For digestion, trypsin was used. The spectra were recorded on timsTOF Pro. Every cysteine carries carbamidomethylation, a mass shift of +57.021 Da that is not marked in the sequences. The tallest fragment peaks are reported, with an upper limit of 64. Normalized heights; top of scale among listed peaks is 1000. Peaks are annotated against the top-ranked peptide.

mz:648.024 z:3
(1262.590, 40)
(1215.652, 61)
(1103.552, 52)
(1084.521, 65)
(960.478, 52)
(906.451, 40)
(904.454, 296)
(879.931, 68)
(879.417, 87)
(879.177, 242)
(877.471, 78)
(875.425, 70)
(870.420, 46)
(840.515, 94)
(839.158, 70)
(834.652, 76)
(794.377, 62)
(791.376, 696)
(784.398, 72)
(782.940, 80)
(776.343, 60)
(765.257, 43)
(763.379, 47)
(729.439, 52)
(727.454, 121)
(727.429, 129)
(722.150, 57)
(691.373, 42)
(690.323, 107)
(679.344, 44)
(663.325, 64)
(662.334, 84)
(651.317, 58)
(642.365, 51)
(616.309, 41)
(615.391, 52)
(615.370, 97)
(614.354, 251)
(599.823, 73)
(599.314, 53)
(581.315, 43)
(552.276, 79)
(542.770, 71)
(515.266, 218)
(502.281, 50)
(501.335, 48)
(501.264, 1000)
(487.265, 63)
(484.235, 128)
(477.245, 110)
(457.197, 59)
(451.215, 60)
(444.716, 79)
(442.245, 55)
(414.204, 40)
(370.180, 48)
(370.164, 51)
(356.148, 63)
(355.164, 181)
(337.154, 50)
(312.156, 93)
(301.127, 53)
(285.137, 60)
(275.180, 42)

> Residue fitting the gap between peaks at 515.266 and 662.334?
The gap amounts to 147.068; the matching residue is phenylalanine (F) at residue mass 147.068.

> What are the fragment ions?
y4 (501.264) | y5 +I (614.354) | y6 +I (727.429) | y7 +I (840.515) | y13++ (782.940) | b4 (515.266) | b5 +F (662.334) | b6 +E (791.376) | b7 +L (904.454) | b10 +PTI (1215.652) | y4-NH3 (484.235) | b9-H2O++ (542.770) | b10-H2O++ (599.314) | a4 (487.265) | a6 (763.379) | prec-NH3+++ (642.365) | internal HF (285.137) | internal YH (301.127) | internal PEQ-H2O (337.154) | internal PEQ (355.164)

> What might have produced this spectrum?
{"TLYHFELPTIIIPEQK": "99%"}